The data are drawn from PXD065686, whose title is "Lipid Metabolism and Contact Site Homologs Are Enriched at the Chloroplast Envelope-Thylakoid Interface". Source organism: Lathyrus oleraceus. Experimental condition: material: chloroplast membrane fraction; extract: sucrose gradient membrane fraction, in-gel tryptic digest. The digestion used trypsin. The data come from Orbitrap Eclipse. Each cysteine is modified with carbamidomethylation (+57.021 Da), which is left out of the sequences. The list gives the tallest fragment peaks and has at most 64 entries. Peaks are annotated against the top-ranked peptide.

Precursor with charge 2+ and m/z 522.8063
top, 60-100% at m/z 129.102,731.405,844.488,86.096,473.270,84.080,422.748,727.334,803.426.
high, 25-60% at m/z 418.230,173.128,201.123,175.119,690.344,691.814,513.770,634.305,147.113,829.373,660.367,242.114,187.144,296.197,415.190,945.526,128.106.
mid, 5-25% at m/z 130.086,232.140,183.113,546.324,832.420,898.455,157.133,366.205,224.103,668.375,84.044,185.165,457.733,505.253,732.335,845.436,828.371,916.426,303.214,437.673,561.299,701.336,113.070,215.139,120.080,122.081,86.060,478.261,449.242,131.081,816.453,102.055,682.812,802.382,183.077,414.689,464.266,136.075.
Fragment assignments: 147.113 y_1 +K | 418.230 y_4 +PSS | 546.324 y_5 +K | 660.367 y_6 +N | 731.405 y_7 +A | 366.205 y_7++ | 844.488 y_8 +L | 422.748 y_8++ | 945.526 y_9 +T | 473.270 y_9++ | 201.123 b_2 +VT | 129.102 y_1-H2O | 130.086 y_1-NH3 | 464.266 y_9-H2O++ | 183.113 b_2-H2O | 296.197 b_3-H2O | 173.128 a_2 | 187.144 internal TL-CO | 215.139 internal TL | 84.080 imm K-NH3 | 86.096 imm L/I
Sequence: VTLANKPSSK, probability 0.99
Elemental formula: C45H81N13O15; Calculated monoisotopic mass: 1043.5975 Da; Explained intensity: 52%; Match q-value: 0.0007; Source protein: non-specific serine/threonine protein kinase (KIW84_022900, A0A9D5B780); Measured neutral mass: 1043.598 Da; Order taken from the database: P7-S9